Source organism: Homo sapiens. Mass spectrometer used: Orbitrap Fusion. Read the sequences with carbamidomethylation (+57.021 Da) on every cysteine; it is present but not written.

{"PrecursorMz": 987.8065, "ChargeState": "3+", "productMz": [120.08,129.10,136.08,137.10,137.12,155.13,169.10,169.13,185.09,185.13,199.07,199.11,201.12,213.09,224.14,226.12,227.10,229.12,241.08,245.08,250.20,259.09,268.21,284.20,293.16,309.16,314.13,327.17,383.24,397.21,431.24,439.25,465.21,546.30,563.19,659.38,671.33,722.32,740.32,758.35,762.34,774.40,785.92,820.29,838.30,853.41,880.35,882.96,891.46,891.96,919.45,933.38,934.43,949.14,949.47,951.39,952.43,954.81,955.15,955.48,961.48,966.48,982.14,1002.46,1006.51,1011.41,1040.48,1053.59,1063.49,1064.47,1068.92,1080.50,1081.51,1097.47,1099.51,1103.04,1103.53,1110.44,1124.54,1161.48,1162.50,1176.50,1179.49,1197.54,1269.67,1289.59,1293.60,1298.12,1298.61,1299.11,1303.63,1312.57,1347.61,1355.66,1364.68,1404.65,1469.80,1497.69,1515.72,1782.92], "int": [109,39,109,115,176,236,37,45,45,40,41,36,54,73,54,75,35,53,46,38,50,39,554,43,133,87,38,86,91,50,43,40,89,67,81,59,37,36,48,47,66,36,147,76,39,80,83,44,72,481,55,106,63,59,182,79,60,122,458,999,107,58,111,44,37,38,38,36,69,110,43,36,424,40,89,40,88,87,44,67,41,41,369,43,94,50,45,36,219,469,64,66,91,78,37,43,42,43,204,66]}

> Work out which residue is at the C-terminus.
That is lysine (K).

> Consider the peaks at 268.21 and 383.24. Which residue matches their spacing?
Subtraction gives 115.03, which matches the residue mass of aspartate (D) (115.03).

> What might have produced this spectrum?
R[Label:13C(6)15N(4)]GS[Phospho]GDTSSLIDPDTSLSELR[Label:13C(6)15N(4)]DIYDLK[Label:13C(6)15N(2)] [very strong, 98%]

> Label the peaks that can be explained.
prec-H3PO4^3+ M+1 = 955.48, y2 = 268.21, y15^2+ = 891.96, b24-H3PO4^2+ M+1 = 1299.11, prec-H3PO4^3+ = 955.15, b11-H3PO4 = 1081.51, b11 = 1179.49, y1 = 155.13, b24-H3PO4^2+ = 1298.61, y16^2+ = 949.47, y1-H2O = 137.12, y13^2+ = 785.92, b3-H3PO4 = 293.16, prec-NH3^3+ = 982.14, b10 = 1064.47, imm(Y) = 136.08, y10 = 1269.67, y3 = 383.24, b24^2+ = 1347.61, b5-H3PO4 = 465.21, b21-H3PO4^2+ M+1 = 1103.53, b5 = 563.19, b9-H3PO4 = 853.41, b9 = 951.39, b8-H2O = 820.29, internal DP = 213.09, y4 = 546.30, b11-H2O = 1161.48, y15 = 1782.92, y5 = 659.38, b10-H3PO4 = 966.48, internal SL = 201.12, b2 = 224.14, internal ID = 229.12, y2-H2O = 250.20, b8-H3PO4 = 740.32, b13-H3PO4 = 1293.60, internal DP-CO = 185.09, y15-H2O^2+ = 882.96, y12 = 1469.80, b21-H3PO4^2+ = 1103.04, internal LIDP = 439.25, b8 = 838.30, internal PDT = 314.13, y8 = 1053.59